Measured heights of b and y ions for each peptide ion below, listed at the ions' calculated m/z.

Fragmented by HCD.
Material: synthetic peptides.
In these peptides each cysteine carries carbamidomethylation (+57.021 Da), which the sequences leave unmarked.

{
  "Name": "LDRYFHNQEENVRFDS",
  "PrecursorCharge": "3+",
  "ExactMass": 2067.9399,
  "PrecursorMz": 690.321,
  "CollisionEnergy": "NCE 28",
  "mass_to_charge": [106.050,221.077,229.118,368.145,385.219,416.709,473.730,524.246,537.759,548.283,562.254,602.281,619.276,623.315,666.802,687.805,695.351,723.823,737.358,761.339,773.358,832.410,842.871,851.408,866.400,946.453,978.435,982.456,995.443,1074.512,1123.501,1237.544],
  "abundance": [50,50,22,38,91,633,1000,265,792,53,53,602,59,191,281,253,332,153,362,84,49,484,63,61,512,118,69,29,576,30,233,184],
  "annotation": ["y1","y2","b2","y3","b3","b6++","b7++","y4","b8++","b4","y9++","b9++","y10++","y5","b10++","y11++","b5","b11++","y6","y12++","b12++","b6","y13++","b13++","y7","b7","y15++","b15++","y8","b8","y9","y10"]
}

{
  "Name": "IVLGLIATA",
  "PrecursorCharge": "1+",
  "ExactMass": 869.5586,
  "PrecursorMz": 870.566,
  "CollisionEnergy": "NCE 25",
  "mass_to_charge": [191.103,213.160,262.140,326.244,375.224,383.265,488.308,496.349,545.329,609.433,658.413,680.471,781.518],
  "abundance": [13,42,23,34,28,363,20,1000,37,545,133,395,169],
  "annotation": ["y2","b2","y3","b3","y4","b4","y5","b5","y6","b6","y7","b7","b8"]
}

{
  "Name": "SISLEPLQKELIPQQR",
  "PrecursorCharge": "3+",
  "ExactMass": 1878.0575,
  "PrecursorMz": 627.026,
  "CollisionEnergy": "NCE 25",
  "mass_to_charge": [175.119,201.123,264.648,288.155,303.178,321.190,401.239,431.236,498.790,506.301,528.289,530.282,563.311,619.853,626.872,641.373,675.399,676.395,739.920,740.419,754.457,796.462,839.978,868.477,883.500,1011.595,1125.615,1238.699,1351.783],
  "abundance": [4,142,74,31,2,10,11,6,2,13,344,25,51,32,162,49,207,33,78,57,19,85,1000,8,15,9,23,45,15],
  "annotation": ["y1","b2","y4++","b3","y2","y5++","b4","y3","b9++","y8++","y4","b5","b10++","b11++","y10++","y5","y11++","b12++","y12++","b7","y6","y13++","y14++","b8","y7","y8","b10","b11","b12"]
}